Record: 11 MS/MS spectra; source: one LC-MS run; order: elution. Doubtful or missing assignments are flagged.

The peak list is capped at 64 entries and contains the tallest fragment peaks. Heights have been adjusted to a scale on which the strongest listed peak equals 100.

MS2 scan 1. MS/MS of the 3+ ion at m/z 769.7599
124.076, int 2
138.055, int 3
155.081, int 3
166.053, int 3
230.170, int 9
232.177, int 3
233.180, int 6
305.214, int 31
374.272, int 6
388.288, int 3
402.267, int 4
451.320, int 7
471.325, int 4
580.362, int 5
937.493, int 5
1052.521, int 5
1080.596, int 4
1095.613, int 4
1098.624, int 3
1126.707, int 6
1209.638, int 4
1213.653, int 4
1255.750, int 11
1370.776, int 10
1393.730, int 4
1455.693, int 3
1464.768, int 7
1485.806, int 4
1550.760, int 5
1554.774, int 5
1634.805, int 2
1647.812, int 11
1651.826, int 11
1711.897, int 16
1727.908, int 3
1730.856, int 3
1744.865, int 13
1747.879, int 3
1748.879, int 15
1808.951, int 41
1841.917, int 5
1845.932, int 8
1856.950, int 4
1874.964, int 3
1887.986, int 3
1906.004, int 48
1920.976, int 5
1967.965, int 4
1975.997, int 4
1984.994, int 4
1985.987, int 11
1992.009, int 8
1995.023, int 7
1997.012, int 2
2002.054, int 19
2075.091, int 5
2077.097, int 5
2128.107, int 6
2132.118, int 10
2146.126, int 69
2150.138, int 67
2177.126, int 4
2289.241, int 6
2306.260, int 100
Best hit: [TMTpro]-PPPPEDDENK[TMTpro]EK[TMTpro]
Match probability: 0.99
Error: +0.1 ppm
Peak identities:
tag ion: 305.21
a1: 374.27
b1: 402.27
y1: 451.32
a2: 471.33
y2: 580.36
b6: 937.49
b7: 1052.52
y4: 1126.71
y5: 1255.75
y6: 1370.78
y7: 1485.81
y9: 1711.90
b10: 1727.91
y10: 1808.95
b11: 1856.95
y11-18: 1887.99
y11: 1906.00

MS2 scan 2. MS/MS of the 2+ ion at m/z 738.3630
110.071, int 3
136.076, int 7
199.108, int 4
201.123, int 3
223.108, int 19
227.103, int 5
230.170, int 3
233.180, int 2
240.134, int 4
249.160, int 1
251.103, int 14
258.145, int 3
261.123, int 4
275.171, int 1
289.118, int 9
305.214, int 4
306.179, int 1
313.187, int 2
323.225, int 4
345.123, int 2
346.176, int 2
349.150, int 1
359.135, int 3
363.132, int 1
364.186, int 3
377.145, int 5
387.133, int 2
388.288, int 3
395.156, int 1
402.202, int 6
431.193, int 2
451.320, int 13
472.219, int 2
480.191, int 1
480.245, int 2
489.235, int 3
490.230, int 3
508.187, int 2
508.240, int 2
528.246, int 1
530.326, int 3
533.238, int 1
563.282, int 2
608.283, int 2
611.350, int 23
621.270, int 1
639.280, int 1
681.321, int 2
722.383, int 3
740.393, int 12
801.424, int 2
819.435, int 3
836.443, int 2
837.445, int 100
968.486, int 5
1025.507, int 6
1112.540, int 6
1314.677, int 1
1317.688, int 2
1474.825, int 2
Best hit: SYLSGMPEC[Carbamidomethyl]K[TMTpro]
Match probability: 0.99
Error: -0.4 ppm; Taxon: Rattus norvegicus
Peak identities:
imm. Y: 136.08
int PE-28: 199.11
int LS: 201.12
a2: 223.11
int PE: 227.10
int LSG-18: 240.13
b2: 251.10
int LSG: 258.15
tag ion: 305.21
b3-18: 346.18
b3: 364.19
int PEC[Carbamidomethyl]: 387.13
y1: 451.32
a5: 480.25
b5-18: 490.23
b5: 508.24
y2: 611.35
b6-18: 621.27
b6: 639.28
y3-18: 722.38
y3: 740.39
y4-18: 819.44
y4: 837.45
y5: 968.49
y6: 1025.51
y7: 1112.54

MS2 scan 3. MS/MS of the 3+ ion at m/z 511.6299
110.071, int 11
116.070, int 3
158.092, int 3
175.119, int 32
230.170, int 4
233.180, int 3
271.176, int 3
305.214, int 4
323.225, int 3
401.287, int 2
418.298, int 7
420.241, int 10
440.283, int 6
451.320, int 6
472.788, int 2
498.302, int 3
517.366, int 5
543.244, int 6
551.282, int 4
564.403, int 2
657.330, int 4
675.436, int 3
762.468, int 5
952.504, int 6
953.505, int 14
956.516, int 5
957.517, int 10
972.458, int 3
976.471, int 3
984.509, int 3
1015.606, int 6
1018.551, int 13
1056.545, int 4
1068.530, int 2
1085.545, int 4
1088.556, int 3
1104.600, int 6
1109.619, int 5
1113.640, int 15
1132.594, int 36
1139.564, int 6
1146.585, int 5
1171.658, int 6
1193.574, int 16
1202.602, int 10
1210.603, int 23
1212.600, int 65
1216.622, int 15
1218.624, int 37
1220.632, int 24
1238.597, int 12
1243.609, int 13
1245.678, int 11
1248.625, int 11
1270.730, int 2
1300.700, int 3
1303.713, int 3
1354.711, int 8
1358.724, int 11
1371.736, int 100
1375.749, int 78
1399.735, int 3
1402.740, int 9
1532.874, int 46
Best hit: [TMTpro]-LVTGSLLAC[Carbamidomethyl]HR via the M+2 peak
Match probability: 0.50
Could also be: anything else [0.50]
Peak identities:
imm. H: 110.07
y1-17: 158.09
y1: 175.12
tag ion: 305.21
b1: 418.30
b2: 517.37
y4: 543.24
b4: 675.44
b5: 762.47

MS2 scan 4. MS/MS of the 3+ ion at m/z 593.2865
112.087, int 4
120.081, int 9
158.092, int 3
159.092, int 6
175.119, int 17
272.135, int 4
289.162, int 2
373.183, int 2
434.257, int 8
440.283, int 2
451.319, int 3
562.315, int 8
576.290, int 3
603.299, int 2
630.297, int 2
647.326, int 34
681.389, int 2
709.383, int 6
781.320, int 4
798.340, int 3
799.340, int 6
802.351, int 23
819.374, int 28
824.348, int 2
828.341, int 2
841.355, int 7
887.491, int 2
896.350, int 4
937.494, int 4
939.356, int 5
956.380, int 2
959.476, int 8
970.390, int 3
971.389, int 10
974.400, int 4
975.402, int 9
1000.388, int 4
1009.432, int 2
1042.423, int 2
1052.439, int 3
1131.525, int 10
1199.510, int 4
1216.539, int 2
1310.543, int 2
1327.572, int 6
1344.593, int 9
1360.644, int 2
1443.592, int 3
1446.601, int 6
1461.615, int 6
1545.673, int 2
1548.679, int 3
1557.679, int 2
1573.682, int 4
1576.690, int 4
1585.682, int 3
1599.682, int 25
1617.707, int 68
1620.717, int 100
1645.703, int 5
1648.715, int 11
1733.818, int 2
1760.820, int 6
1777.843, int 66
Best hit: [TMTpro]-EQFLDGDAWTNR with a sodium ion in place of a proton (+21.982 Da); the site is not settled
Match probability: 0.90
Taxon: Rattus norvegicus
Peak identities:
imm. R-17: 112.09
imm. F: 120.08
y1-17: 158.09
imm. W: 159.09
y1: 175.12
y2-17: 272.14
y2: 289.16
y3-17: 373.18
b1: 434.26
b2: 562.32
y4: 576.29
y5-17: 630.30
y5: 647.33
a3: 681.39
b3: 709.38
y7-17: 802.35
y7: 819.37
y8-17: 939.36
y8: 956.38
b5: 959.48
y9-17: 1052.44
b7: 1131.53
y10-17: 1199.51
y10: 1216.54
y11-17: 1327.57
y11: 1344.59
precursor: 1777.84

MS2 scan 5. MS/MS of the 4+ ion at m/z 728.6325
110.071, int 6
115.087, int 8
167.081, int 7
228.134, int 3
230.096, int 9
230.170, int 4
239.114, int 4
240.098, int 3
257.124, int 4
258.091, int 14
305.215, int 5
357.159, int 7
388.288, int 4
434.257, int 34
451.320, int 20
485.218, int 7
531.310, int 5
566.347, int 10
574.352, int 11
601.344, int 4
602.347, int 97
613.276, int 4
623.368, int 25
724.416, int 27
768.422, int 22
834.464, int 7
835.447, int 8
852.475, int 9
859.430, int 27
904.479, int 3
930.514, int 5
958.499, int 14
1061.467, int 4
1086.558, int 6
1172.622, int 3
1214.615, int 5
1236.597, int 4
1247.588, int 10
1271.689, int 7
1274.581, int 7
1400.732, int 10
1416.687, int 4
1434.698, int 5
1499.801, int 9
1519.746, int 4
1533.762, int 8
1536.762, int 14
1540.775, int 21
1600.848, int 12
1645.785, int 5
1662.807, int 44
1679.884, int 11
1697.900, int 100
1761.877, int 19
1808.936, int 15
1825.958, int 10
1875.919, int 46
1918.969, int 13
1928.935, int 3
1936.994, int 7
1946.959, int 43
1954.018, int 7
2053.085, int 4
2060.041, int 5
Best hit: [TMTpro]-EPAPC[Carbamidomethyl]VQQPTVEVNALQTGDK[TMTpro] with a sodium ion in place of a proton (+21.982 Da); the site is not settled
Match probability: 0.90
Taxon: Rattus norvegicus
Peak identities:
int VQ: 228.13
int PC[Carbamidomethyl]-28: 230.10
int QQ: 257.12
int PC[Carbamidomethyl]: 258.09
tag ion: 305.22
int PC[Carbamidomethyl]V: 357.16
b1: 434.26
y1: 451.32
int PC[Carbamidomethyl]VQ: 485.22
b2: 531.31
y2: 566.35
a3: 574.35
b3: 602.35
int PC[Carbamidomethyl]VQQ: 613.28
y3: 623.37
y4: 724.42
y5-18: 834.46
y5-17: 835.45
y5: 852.48
b5: 859.43
y14-18^2: 904.48
b6: 958.50
b7: 1086.56
b8: 1214.62
y10: 1400.73
y11: 1499.80
y12: 1600.85
b12-17: 1645.79
b12: 1662.81
y13-18: 1679.88
y13: 1697.90
b13: 1761.88
y14-17: 1808.94
y14: 1825.96
b14: 1875.92
a15: 1918.97
b15-18: 1928.94
y15-17: 1936.99
b15: 1946.96
y15: 1954.02
y16: 2053.09
b16: 2060.04

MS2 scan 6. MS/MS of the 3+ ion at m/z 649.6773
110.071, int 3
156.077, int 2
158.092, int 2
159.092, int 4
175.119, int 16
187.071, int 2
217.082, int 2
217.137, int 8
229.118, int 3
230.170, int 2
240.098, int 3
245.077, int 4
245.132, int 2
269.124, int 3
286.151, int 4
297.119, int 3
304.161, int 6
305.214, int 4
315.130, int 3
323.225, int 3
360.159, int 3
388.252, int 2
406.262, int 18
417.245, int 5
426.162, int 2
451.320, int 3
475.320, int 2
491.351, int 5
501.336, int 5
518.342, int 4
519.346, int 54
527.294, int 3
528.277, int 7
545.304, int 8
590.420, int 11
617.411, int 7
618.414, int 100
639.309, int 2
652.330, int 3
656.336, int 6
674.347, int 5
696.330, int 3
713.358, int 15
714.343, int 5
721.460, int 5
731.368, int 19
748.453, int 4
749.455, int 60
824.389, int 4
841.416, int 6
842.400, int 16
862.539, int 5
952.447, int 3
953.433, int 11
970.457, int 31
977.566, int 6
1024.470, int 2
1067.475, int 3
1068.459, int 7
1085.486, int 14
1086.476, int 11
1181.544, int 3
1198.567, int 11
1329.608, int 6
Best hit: no confident match

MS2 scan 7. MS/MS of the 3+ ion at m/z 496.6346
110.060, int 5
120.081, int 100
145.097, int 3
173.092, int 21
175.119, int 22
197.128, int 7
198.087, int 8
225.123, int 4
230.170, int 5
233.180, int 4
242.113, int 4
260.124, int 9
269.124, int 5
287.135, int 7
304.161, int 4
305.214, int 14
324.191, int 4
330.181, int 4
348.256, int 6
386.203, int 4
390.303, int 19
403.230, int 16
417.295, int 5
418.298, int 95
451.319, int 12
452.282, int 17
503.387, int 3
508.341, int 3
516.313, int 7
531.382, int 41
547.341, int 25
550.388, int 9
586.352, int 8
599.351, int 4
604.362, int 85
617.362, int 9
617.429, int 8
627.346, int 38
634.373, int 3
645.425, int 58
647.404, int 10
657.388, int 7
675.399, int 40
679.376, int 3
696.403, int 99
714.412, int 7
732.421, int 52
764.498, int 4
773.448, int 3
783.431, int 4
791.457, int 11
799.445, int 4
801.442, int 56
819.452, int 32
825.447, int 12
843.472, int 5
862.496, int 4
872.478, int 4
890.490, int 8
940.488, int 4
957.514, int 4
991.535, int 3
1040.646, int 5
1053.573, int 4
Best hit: unknown

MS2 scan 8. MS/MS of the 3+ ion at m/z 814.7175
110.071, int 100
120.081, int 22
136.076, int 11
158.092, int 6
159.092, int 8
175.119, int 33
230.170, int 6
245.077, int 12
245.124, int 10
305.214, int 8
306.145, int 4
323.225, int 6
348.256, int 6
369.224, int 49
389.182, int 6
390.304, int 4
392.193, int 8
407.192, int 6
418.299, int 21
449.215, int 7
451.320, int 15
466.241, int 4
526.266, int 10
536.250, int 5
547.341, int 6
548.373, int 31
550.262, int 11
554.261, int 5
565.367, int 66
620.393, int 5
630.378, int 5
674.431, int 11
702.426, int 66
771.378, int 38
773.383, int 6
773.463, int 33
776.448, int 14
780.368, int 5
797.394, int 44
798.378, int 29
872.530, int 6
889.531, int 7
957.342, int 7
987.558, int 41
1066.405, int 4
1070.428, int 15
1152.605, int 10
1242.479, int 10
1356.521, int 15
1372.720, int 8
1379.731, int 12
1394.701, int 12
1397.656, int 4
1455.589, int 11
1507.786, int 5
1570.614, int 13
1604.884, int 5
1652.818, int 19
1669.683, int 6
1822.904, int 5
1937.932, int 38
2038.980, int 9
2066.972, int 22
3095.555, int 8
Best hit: [TMTpro]-LFHAVDVNGDIWEDEIED with a sodium ion in place of a proton (+21.982 Da) (unlocalised)
Match probability: 0.90
Peak identities:
imm. H: 110.07
imm. F: 120.08
imm. W: 159.09
y2-18: 245.08
tag ion: 305.21
a1: 390.30
b1: 418.30
b2: 565.37
a3: 674.43
b3: 702.43
b4: 773.46
b5: 872.53
b6: 987.56
y10: 1242.48
y11: 1356.52
b10: 1394.70
y12: 1455.59
b11: 1507.79
y13: 1570.61
y14: 1669.68
b13: 1822.90
b14: 1937.93
a15: 2038.98
b15: 2066.97

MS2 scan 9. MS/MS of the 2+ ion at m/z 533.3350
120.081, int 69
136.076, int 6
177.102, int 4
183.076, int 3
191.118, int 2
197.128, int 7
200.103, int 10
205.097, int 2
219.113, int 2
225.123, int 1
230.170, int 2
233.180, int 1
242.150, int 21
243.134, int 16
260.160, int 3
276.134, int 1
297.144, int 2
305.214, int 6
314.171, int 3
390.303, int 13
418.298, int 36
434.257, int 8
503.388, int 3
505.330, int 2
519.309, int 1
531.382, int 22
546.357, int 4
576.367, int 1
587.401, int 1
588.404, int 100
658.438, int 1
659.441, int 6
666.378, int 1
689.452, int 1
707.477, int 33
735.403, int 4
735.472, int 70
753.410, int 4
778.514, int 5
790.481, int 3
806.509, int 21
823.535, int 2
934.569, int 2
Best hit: [TMTpro]-LIGFAQL
Match probability: 0.99
Error: -0.0 ppm
Peak identities:
imm. F: 120.08
int GF-28: 177.10
int FA-28: 191.12
int AQ: 200.10
int GF: 205.10
int FA: 219.11
y2-18: 242.15
y2-17: 243.13
y2: 260.16
int GFA: 276.13
tag ion: 305.21
y3-17: 314.17
a1: 390.30
b1: 418.30
a2: 503.39
b2: 531.38
b3: 588.40
a4: 707.48
b4: 735.47
a5: 778.51
b5: 806.51
b6: 934.57

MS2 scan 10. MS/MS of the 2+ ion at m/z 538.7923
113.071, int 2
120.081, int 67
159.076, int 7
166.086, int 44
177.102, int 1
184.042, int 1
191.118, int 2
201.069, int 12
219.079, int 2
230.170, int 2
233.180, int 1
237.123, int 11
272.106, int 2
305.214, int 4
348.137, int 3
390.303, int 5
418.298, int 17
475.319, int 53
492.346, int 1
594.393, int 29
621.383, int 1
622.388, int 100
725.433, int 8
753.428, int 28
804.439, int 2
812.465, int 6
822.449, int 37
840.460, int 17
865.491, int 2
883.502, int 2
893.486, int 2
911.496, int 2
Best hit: [TMTpro]-LGFMSAF
Match probability: 0.99
Error: +0.3 ppm; Taxon: Rattus norvegicus
Peak identities:
imm. F: 120.08
int SA: 159.08
y1: 166.09
int MS-18: 201.07
int MS: 219.08
y2: 237.12
tag ion: 305.21
a1: 390.30
b1: 418.30
b2: 475.32
a3: 594.39
b3: 622.39
a4: 725.43
b4: 753.43
a5: 812.47
b5-18: 822.45
b5: 840.46
a6: 883.50
b6-18: 893.49
b6: 911.50

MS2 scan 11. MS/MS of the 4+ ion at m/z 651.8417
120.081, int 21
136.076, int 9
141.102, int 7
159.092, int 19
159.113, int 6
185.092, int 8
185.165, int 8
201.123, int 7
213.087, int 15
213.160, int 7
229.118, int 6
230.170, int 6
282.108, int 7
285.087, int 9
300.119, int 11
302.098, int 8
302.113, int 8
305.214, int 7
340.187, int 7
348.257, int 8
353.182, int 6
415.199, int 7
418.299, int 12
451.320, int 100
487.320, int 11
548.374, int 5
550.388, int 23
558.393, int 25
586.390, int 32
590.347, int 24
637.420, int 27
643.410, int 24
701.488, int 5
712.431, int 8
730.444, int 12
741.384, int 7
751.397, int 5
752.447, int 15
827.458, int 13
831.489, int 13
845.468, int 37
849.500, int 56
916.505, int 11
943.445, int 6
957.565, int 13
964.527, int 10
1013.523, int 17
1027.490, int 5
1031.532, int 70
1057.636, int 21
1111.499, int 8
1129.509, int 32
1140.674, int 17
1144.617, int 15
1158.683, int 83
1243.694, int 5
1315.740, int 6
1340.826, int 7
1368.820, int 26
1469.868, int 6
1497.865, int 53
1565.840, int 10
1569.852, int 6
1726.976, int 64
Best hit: [TMTpro]-IS[Phospho]VGSDADLVIWDPDSVK[TMTpro]
Match probability: 0.98
Error: -0.2 ppm; Taxon: Rattus norvegicus
Peak identities:
imm. W: 159.09
int DP-28: 185.09
int LV-28: 185.17
int DL-28: 201.12
int DP: 213.09
int LV: 213.16
int DL: 229.12
int PDS-18: 282.11
int PDS: 300.12
int DAD: 302.10
int WD: 302.11
tag ion: 305.21
int IWD: 415.20
b1: 418.30
y1: 451.32
b2-98: 487.32
y2: 550.39
b3-98: 586.39
y3: 637.42
b4-98: 643.41
b5-98: 730.44
b4: 741.38
y4: 752.45
y5-18: 831.49
b6-98: 845.47
y5: 849.50
b7-98: 916.51
b6: 943.45
y6: 964.53
b8-98: 1031.53
b8-18: 1111.50
b8: 1129.51
b9-98: 1144.62
b10-98: 1243.69

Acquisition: The sample was obtained from Rattus norvegicus. Sample conditions: material: hippocampus; time: aged (70 weeks old at start); tmt mix: ethanol gavage and water gavage rats; fraction: 18. Proteolytic enzyme: trypsin. What were the spectra measured on? Q Exactive HF.